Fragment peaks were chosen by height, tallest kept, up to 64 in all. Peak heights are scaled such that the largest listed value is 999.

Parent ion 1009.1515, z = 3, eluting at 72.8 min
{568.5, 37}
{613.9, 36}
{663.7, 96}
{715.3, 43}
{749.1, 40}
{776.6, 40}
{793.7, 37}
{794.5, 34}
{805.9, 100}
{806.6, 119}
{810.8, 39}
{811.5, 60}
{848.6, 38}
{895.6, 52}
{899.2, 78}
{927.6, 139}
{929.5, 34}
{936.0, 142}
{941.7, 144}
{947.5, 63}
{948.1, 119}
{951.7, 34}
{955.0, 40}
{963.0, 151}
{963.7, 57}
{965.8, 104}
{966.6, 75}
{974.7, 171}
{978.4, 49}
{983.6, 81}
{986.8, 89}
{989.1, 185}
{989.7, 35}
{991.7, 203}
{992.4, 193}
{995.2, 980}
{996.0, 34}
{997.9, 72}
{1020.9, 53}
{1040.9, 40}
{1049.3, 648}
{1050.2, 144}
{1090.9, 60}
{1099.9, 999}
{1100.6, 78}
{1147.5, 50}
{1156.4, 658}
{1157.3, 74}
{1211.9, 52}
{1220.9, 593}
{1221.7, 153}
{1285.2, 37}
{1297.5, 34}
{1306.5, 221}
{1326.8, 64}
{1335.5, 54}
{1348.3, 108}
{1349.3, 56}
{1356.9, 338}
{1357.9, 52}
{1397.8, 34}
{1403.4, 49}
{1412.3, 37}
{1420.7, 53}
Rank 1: NAQTK(+43.01)EITGDQSVNGITYVDRETGEEK
Match probability: 0.75
Other contenders: (+43.01)-NAQTKEITGDQSVNGITYVDRETGEEK 0.15
Neutral mass: 3024.433 Da
Peaks accounted for for the first candidate:
y11(2+): 663.7
b6: 715.3
y13(2+): 749.1
y14(2+): 805.9
b7-NH3: 811.5
y7: 848.6
b8: 929.5
y17(2+): 963.0
y19(2+): 1049.3
y20(2+): 1099.9
y21(2+): 1156.4
y22(2+): 1220.9
y23(2+): 1306.5
y11: 1326.8
y24(2+): 1356.9
y25(2+): 1420.7

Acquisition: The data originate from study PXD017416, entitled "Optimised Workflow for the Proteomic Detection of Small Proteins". Organism of origin: Bacillus subtilis subsp. subtilis str. 168. Conditions of this sample: strain: 168 trp+; material: cells; extract: Lys-C digest; method: LTQ Orbitrap Elite, CID. Fragmentation was carried out by CID. Low-resolution MS/MS; allow 0.5 m/z on fragment masses.